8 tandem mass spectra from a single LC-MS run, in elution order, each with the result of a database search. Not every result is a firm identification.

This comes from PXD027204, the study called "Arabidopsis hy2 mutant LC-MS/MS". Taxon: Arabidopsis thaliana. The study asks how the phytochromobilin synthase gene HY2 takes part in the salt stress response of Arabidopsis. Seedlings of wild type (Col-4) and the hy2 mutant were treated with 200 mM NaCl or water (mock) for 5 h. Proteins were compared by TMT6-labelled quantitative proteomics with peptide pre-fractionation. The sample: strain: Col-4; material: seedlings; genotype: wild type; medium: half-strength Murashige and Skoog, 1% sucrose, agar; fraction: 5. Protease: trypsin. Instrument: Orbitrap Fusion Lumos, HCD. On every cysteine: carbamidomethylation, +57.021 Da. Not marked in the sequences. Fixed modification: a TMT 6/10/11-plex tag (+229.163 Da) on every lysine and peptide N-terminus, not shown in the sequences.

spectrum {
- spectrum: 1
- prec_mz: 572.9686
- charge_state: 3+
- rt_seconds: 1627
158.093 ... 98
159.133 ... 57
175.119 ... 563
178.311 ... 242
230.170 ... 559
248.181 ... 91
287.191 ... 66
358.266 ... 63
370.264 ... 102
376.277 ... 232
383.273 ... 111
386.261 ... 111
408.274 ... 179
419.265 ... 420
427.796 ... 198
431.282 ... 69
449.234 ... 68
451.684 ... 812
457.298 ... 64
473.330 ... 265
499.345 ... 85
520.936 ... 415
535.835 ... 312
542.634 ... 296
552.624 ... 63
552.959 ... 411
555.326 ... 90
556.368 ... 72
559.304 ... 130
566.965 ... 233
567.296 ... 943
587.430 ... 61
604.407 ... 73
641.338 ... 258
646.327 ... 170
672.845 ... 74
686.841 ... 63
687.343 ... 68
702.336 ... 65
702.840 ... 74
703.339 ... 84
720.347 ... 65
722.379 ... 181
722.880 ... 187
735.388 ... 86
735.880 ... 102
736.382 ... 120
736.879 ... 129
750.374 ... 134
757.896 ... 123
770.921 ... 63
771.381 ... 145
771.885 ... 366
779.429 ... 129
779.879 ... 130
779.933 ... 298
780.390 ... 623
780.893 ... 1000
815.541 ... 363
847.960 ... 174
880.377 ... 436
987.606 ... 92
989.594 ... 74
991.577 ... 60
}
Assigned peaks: y(1)-NH3 = 158.093; y(1) = 175.119; whole tag = 230.170; b(3)²⁺ = 419.265; precursor-H2O³⁺ = 566.965; precursor-NH3³⁺ = 567.296; b(1) = 587.430; b(8)²⁺ = 686.841; b(8)²⁺ iso1 = 687.343; y(7)-H2O = 702.336; y(7) = 720.347; b(9)²⁺ = 736.382; b(9)²⁺ iso1 = 736.879; y(8) = 880.377
Peptide matches:
1. KIDCGSACVAR plus a sodium ion in place of a proton (+21.982 Da), site not determined, 90%

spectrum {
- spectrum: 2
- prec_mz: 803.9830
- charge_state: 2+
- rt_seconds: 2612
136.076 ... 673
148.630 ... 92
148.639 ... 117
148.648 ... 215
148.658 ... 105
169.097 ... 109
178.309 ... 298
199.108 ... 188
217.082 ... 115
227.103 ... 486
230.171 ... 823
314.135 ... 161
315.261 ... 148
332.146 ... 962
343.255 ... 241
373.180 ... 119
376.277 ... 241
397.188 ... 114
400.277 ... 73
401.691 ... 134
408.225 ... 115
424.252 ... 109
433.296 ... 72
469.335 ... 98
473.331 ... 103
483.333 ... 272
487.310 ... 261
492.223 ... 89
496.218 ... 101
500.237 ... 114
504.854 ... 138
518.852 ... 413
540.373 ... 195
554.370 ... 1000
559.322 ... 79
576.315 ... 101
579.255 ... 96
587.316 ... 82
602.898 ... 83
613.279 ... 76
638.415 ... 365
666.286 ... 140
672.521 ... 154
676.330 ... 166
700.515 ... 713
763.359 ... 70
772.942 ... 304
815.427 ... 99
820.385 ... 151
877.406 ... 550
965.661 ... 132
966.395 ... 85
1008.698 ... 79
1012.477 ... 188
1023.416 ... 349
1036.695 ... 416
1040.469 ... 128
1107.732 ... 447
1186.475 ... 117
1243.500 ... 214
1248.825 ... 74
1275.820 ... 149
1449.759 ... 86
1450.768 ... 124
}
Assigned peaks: y(2)-H2O = 217.082; whole tag = 230.171; y(3)-H2O = 314.135; a(1) = 315.261; y(3) = 332.146; b(1) = 343.255; PPAAA internal = 408.225; y(5) = 500.237; b(6)²⁺ = 518.852; b(7)²⁺ = 554.370; b(8)²⁺ = 602.898; b(9)²⁺ = 638.415; a(2) = 672.521; b(2) = 700.515; b(5) = 965.661; a(6) = 1008.698; b(6) = 1036.695; b(7) = 1107.732; b(9) = 1275.820
Peptide matches:
1. LKPPAAAPAPES, 99%
Modifications: only the fixed ones | Precursor error: +1.2 ppm | Explained intensity: 46% | Cleavage: one end was not made by the enzyme

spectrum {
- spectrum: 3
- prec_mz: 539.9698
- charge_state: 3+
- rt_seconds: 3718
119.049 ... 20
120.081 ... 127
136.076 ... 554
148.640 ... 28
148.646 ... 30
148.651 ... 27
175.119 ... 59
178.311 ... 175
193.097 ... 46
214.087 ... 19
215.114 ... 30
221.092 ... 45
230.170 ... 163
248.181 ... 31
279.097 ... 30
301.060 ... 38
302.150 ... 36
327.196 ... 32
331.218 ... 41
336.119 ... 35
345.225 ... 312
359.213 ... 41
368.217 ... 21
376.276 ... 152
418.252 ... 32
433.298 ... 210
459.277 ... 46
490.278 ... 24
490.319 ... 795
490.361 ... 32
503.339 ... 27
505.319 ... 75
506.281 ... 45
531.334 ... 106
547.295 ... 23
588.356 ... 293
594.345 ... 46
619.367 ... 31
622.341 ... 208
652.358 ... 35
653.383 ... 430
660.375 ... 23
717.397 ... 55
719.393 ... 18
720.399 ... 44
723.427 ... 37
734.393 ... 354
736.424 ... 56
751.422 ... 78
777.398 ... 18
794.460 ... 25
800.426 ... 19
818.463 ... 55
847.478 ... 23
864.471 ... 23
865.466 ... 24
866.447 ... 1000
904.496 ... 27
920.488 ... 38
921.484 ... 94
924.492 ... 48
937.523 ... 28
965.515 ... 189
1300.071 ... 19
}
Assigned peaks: imm. Y = 136.076; GY-CO internal = 193.097; GY internal = 221.092; whole tag = 230.170; YD internal = 279.097; y(4)²⁺ = 327.196; b(1) = 331.218; GYD internal = 336.119; y(5)-NH3²⁺ = 368.217; y(1) = 376.276; b(2) = 418.252; y(2) = 433.298; y(3) = 490.319; a(3) = 503.339; b(3) = 531.334; b(4) = 588.356; y(4) = 653.383; a(5) = 723.427; b(5) = 751.422; b(6) = 866.447; a(7) = 937.523; b(7) = 965.515
Peptide matches:
1. TSLGYDVYGGK, 99%
Modifications: only the fixed ones | Precursor error: +3.7 ppm | Explained intensity: 63% | Cleavage: one end was not made by the enzyme

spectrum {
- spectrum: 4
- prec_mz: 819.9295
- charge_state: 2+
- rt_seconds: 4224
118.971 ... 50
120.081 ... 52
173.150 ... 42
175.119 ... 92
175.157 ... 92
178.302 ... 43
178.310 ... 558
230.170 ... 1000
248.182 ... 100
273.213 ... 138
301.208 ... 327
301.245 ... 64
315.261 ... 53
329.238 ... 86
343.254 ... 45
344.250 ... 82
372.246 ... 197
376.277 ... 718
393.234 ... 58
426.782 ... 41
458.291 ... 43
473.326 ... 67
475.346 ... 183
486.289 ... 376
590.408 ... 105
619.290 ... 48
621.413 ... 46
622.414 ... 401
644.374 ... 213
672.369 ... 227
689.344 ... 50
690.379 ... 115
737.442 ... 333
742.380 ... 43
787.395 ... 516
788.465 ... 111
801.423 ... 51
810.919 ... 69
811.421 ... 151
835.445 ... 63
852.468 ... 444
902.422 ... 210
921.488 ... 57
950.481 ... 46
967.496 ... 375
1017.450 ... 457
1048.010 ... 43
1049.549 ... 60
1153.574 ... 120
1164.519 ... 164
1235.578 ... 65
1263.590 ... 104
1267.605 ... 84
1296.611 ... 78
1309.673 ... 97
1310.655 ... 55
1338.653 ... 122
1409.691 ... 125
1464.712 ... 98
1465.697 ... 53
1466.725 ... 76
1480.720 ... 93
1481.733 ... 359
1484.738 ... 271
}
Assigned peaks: imm. F = 120.081; whole tag = 230.170; a(1) = 273.213; b(1) = 301.208; a(2) = 344.250; b(2) = 372.246; y(1) = 376.277; a(3) = 458.291; y(2) = 475.346; b(3) = 486.289; y(3) = 622.414; a(4) = 644.374; b(4) = 672.369; y(4) = 737.442; b(5) = 787.395; precursor-NH3²⁺ = 811.421; y(5)-NH3 = 835.445; y(5) = 852.468; b(6) = 902.422; y(6) = 967.496; b(7) = 1017.450; y(7) = 1153.574; b(8) = 1164.519; b(9) = 1263.590; y(9) = 1338.653
Peptide matches:
1. AANWN(deam)DDFVK, 99%
Modifications: deamidation on N5 | Precursor error: -0.7 ppm | Explained intensity: 66%

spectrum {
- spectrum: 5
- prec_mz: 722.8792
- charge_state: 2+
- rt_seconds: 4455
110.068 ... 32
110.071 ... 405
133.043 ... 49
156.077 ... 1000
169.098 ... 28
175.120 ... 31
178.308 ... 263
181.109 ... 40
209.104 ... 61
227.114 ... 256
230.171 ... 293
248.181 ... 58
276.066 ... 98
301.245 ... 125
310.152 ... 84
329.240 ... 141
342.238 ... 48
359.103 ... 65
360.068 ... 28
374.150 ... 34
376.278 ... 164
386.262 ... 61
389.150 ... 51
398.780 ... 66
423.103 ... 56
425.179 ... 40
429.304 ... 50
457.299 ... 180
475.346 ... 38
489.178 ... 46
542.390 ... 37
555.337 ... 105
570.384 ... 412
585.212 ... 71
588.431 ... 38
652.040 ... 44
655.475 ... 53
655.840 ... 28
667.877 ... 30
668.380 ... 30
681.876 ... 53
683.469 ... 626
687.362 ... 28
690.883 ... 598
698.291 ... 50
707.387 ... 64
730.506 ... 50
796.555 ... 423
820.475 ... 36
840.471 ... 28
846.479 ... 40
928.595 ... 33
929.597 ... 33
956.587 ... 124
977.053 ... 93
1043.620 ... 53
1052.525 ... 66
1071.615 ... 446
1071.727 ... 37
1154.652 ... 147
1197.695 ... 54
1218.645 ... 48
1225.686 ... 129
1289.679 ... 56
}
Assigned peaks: imm. H = 110.071; imm. C(cam) = 133.043; y(1) = 156.077; y(2)-H2O = 209.104; y(2) = 227.114; whole tag = 230.171; CD internal = 276.066; a(1) = 301.245; y(3)-CH4SO = 310.152; b(1) = 329.240; y(3) = 374.150; b(2) = 386.262; LCD internal = 389.150; CDM(ox) internal = 423.103; y(4)-CH4SO = 425.179; a(3) = 429.304; b(3) = 457.299; y(4) = 489.178; a(4) = 542.390; b(4) = 570.384; y(5)-CH4SO = 585.212; a(5) = 655.475; b(5) = 683.469; precursor-CH4SO²⁺ = 690.883; y(6)-CH4SO = 698.291; b(6) = 796.555; a(7) = 928.595; a(7) iso1 = 929.597; b(7) = 956.587; a(8) = 1043.620; y(10)-CH4SO = 1052.525; b(8) = 1071.615; b(9)-CH4SO = 1154.652; b(9) = 1218.645; b(10)-CH4SO = 1225.686; b(10) = 1289.679
Peptide matches:
1. VGALLLCDM(ox)AH, 99%
Modifications: oxidation on M9 | Precursor error: +1.5 ppm | Explained intensity: 80% | Cleavage: one end was not made by the enzyme

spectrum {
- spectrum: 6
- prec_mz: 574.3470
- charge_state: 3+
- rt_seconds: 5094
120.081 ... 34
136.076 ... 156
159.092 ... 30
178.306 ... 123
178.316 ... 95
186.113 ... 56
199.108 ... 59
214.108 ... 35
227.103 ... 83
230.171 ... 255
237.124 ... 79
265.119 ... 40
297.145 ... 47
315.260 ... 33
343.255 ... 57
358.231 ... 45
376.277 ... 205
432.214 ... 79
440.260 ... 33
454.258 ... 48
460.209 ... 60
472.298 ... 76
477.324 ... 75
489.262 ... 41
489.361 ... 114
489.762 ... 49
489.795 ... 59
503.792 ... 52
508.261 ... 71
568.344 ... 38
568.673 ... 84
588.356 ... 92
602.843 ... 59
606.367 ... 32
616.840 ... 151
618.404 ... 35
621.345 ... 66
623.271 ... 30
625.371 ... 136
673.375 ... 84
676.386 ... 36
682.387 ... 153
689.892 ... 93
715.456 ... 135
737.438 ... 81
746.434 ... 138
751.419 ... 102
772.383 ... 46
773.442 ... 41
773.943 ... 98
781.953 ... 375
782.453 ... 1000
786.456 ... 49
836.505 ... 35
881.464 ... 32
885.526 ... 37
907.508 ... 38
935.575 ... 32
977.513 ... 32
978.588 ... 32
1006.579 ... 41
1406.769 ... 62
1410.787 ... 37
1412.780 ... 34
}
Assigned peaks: none
Peptide matches: unidentified

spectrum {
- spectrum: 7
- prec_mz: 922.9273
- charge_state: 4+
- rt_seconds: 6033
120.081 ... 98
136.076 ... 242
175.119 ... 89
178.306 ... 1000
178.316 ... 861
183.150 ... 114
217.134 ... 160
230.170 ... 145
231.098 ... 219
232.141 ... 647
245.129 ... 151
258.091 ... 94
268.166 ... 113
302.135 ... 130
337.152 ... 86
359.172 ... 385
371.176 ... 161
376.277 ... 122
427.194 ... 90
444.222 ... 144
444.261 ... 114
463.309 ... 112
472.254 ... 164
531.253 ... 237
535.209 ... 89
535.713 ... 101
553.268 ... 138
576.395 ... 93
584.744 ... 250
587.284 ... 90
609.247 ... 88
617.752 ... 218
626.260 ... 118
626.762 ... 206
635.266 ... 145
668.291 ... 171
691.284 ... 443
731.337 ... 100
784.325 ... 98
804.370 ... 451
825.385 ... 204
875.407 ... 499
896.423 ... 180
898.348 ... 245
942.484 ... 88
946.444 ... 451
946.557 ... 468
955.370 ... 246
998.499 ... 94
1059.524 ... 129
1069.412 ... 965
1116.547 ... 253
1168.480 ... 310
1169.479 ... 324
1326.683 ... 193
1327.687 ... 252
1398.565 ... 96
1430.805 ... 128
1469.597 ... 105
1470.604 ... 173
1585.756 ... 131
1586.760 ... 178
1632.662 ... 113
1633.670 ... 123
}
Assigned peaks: imm. F = 120.081; imm. Y = 136.076; y(1) = 175.119; PF-CO internal = 217.134; whole tag = 230.170; TE internal = 231.098; y(2) = 232.141; PF internal = 245.129; PLG internal = 268.166; TEA internal = 302.135; PFN internal = 359.172; y(4)-NH3 = 427.194; y(4) = 444.222; PFNL internal = 472.254; y(5) = 531.253; b(2) = 553.268; PFNLN(deam) internal = 587.284; b(3) = 668.291; y(6) = 691.284; y(7) = 804.370; y(8) = 875.407; b(5) = 898.348; y(9) = 946.444; b(6) = 955.370; y(10) = 1059.524; b(7) = 1069.412; y(11) = 1116.547; b(8) = 1168.480; b(8) iso1 = 1169.479; y(13) = 1326.683; y(13) iso1 = 1327.687; b(10) = 1398.565; b(11) = 1469.597; b(11) iso1 = 1470.604; y(16) = 1585.756; y(16) iso1 = 1586.760; b(12) = 1632.662; b(12) iso1 = 1633.670
Peptide matches:
1. YCDDDGNVTEAYPFNLN(deam)GSPLGIAAICSPDGR, 80%
2. anything else, 20%

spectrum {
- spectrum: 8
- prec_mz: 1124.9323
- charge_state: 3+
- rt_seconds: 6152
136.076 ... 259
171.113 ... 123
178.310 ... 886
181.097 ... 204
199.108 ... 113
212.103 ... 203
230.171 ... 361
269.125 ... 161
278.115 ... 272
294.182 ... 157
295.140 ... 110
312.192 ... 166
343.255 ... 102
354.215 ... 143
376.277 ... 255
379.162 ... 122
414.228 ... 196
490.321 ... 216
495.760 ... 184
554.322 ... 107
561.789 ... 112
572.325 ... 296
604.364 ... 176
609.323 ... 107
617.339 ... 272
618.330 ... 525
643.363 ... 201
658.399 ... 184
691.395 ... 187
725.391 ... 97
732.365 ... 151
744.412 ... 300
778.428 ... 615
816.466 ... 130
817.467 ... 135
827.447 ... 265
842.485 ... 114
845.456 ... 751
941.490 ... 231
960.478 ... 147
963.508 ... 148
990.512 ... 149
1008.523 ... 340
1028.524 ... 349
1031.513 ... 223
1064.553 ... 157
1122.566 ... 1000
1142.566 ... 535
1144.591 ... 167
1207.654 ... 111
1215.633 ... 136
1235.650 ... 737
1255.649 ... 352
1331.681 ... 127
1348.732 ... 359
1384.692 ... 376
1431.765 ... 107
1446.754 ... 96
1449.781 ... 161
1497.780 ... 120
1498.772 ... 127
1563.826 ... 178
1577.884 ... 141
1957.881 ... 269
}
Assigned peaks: imm. Y = 136.076; PT-CO internal = 171.113; PT-H2O internal = 181.097; PT internal = 199.108; NP internal = 212.103; whole tag = 230.171; YN internal = 278.115; PTL-H2O internal = 294.182; PTL internal = 312.192; y(1) = 376.277; TYN internal = 379.162; y(2) = 490.321; PTLLE internal = 554.322; b(3) = 572.325; y(3) = 604.364; b(4) = 643.363; y(4) = 691.395; b(5) = 744.412; y(5) = 778.428; a(6) = 817.467; b(6)-H2O = 827.447; b(6) = 845.456; y(6) = 941.490; b(7)-H2O = 990.512; b(7) = 1008.523; y(7) = 1028.524; b(8) = 1122.566; y(8) = 1142.566; a(9) = 1207.654; b(9) = 1235.650; y(9) = 1255.649; b(10) = 1348.732; y(10) = 1384.692; b(11)-H2O = 1431.765; b(11) = 1449.781; y(11) = 1497.780; y(11) iso1 = 1498.772; b(12) = 1563.826
Peptide matches:
1. NLDATTYNLITNPTLLEINSYSSNNK as its M+1 isotope, 98%
Modifications: only the fixed ones | Explained intensity: 68%